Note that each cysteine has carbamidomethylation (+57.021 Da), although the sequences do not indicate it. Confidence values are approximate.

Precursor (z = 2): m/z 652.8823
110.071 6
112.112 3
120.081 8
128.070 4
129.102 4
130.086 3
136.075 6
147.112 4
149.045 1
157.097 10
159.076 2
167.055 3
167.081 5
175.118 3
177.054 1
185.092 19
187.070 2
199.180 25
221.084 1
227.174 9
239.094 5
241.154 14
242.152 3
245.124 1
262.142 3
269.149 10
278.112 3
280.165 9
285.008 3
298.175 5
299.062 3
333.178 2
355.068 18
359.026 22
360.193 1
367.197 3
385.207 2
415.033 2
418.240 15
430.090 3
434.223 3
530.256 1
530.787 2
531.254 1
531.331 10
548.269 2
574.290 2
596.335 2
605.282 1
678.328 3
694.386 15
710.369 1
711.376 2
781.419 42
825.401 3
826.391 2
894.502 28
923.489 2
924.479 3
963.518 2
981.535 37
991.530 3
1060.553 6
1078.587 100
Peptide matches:
#1 ILPSLSYIGVSR | 0.99
Formula: C60H101N15O17; Calculated mass: 1303.7500 Da; Precursor error: +0.0 ppm; Backbone bonds with an ion: 8 of 11; Neutral mass: 1303.750 Da; Specificity: one end was not made by the enzyme; Residues the ladder does not order: Y7-I8, G9-S11
Fragment annotation: 129.10 [int. GV-CO] | 136.08 [immonium Y] | 157.10 [int. GV] | 167.08 [int. PS-H2O] | 175.12 [y1] | 185.09 [int. PS] | 199.18 [a2] | 227.17 [b2] | 245.12 [y2-NH3] | 280.17 [int. LPS-H2O] | 298.18 [int. LPS] | 385.21 [int. PSLS] | 418.24 [y4] | 530.79 [y10-H2O^2+] | 548.27 [int. PSLSY] | 596.34 [y11^2+] | 694.39 [y6] | 781.42 [y7] | 894.50 [y8] | 963.52 [y9-H2O] | 981.54 [y9] | 1078.59 [y10]

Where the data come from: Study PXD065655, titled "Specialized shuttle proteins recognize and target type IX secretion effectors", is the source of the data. The biological source of the sample is Flavobacterium johnsoniae. Cells cross-linked with DSSO, lysed in DDM, anti-GFP agarose pull-down, short SDS-PAGE stacking, in-gel trypsin digest; nanoLC C18 50 cm, Q Exactive Plus, data-dependent top-10 HCD, label-free quantification. Conditions of this sample: strain: CJ1827 (streptomycin-resistant derivative of ATCC 17061); material: cell lysate; medium: Casitone Yeast Extract (CYE); extract: anti-GFP co-immunoprecipitation after DSSO cross-linking. Cleavage enzyme: trypsin. The mass spectrometer was Q Exactive Plus. These are deconvoluted peaks, so an ion of higher charge, the precursor included, can appear at its 1+ m/z.